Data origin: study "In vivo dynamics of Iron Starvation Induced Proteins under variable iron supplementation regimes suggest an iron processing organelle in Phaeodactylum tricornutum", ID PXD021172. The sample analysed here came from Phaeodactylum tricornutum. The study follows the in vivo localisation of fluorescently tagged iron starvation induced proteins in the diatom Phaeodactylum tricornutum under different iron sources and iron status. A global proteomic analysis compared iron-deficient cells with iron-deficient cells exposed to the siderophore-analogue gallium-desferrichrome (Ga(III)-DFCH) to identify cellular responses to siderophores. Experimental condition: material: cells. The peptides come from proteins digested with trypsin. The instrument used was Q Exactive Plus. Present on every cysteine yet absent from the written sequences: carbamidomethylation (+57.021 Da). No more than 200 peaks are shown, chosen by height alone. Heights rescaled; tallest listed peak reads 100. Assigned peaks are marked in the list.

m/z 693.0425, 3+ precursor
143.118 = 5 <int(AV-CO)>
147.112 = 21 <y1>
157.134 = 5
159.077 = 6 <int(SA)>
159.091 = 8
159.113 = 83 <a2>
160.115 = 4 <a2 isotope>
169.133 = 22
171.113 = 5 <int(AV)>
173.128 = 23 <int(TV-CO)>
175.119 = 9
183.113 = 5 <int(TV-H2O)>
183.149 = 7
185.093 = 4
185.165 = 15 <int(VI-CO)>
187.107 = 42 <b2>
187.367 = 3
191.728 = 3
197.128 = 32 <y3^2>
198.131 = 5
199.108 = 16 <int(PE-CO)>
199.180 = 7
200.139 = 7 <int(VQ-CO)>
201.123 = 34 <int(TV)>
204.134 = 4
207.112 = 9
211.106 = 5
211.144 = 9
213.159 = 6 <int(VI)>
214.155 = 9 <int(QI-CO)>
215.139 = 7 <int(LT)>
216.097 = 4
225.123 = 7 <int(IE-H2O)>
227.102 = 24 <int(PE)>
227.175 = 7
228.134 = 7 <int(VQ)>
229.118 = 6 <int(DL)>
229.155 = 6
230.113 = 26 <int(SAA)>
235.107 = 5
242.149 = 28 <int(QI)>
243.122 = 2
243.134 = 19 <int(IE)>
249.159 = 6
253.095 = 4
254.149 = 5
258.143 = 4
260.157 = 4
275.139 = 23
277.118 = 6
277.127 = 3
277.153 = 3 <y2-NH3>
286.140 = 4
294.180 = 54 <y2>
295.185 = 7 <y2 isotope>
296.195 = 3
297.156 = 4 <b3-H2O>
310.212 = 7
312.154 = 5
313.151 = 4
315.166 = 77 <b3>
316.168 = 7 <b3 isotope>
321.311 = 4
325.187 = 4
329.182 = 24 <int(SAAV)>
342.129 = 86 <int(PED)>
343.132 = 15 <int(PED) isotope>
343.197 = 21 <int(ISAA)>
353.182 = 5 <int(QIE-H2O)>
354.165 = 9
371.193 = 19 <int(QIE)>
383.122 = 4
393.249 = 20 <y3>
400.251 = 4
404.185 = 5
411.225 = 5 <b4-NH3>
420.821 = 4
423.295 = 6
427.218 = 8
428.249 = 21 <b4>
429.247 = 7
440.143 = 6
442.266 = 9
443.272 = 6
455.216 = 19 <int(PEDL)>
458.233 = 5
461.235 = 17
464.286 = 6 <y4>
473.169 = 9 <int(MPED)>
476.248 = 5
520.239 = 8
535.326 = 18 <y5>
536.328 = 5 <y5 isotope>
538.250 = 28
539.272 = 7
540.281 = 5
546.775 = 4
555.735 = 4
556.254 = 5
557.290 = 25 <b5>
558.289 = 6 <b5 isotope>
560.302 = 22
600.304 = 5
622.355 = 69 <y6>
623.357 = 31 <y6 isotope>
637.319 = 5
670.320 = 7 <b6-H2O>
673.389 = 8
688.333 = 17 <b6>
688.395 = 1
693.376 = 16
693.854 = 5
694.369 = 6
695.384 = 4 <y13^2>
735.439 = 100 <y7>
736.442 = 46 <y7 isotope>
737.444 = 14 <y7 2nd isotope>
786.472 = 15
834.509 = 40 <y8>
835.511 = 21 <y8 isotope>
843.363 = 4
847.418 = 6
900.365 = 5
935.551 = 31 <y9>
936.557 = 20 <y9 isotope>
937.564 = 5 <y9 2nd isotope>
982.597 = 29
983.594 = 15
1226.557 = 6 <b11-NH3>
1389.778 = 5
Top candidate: SVQIEMPEDLTVISAAVFK - 0.90
Formula: C93H153N21O30S | Precursor mass error: +11.7 ppm | Cleavages seen: 14 of 18 | Protein's organism: Phaeodactylum tricornutum | Observed mass: 2076.106 Da | Order not shown by the fragments: S1-V2, P7-L10